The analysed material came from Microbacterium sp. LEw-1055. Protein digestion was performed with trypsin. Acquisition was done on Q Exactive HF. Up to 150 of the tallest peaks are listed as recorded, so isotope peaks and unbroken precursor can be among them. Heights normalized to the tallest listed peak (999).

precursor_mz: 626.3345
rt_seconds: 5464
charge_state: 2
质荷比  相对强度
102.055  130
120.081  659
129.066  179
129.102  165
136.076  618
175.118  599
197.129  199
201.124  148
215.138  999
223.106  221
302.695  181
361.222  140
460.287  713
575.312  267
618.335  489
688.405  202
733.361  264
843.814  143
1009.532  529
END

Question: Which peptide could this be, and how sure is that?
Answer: ELSSFLDVSVR
Estimated confidence: near certain, 99%

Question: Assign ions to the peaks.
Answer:
102.055,a(1)
120.081,immonium F
175.118,y(1)
201.124,internal LS
215.138,a(2)
361.222,y(3)
460.287,y(4)
575.312,y(5)
688.405,y(6)
1009.532,y(9)

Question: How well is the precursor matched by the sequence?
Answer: +3.0 ppm, based on a calculated m/z of 626.3326.

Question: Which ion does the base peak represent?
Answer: Assignment for m/z 215.138: a(2), i.e. the first 2 residues (EL), charge 1+, minus CO.

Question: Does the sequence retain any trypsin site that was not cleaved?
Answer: None.

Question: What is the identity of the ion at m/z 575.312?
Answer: The ion observed at m/z 575.312 is y(5). It represents the last 5 residues (DVSVR), charge 1+.